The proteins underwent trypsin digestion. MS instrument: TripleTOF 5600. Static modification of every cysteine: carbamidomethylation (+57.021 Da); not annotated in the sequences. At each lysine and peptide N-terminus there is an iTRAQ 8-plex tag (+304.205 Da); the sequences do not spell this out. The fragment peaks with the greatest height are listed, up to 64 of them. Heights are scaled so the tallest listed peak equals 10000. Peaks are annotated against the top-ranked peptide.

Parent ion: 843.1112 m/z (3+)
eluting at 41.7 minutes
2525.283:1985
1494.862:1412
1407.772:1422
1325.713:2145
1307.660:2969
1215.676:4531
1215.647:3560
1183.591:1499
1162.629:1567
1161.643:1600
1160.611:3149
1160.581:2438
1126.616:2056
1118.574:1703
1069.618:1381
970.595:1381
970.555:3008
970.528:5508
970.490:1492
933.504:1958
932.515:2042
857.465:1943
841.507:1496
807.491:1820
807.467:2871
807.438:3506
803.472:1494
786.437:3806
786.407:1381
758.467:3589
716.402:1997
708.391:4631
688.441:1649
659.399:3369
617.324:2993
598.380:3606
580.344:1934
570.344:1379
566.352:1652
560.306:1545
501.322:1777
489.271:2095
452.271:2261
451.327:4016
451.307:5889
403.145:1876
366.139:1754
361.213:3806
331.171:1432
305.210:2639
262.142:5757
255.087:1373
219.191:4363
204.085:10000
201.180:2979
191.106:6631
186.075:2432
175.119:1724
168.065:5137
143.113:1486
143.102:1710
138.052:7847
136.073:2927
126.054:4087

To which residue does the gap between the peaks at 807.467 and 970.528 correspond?
The interval measures 163.061 and matches tyrosine (Y), residue mass 163.063.

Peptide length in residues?
The peptide is 19 residues long.

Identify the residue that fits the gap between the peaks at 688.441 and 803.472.
Measured gap 115.031 versus residue mass 115.027: a match to aspartate (D).

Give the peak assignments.
b5 970.528, b3 708.391, y7-NH3 786.437, y11 1215.647, Y immonium 136.073, b4 807.467, y12-H2O 1325.713, y8 932.515, b2 580.344, y1 175.119, y6 688.441, y7 803.472, b6 1069.618

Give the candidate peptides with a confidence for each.
FQQVYVDQPSVEDTVSILR (very high, 99%)

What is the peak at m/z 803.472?
The peak at m/z 803.472 comes from y7, that is, the last 7 residues (DTVSILR), charge 1+.

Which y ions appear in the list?
y1, y6, y7, y8 and y11.

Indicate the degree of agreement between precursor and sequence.
The theoretical value, m/z 843.1164, yields a relative error of -6.1 ppm.

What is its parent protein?
Clp R domain-containing protein (Ahy_B10g105633, A0A444X8J1), residues 502 to 520 (other genes whose proteins hold it: 1).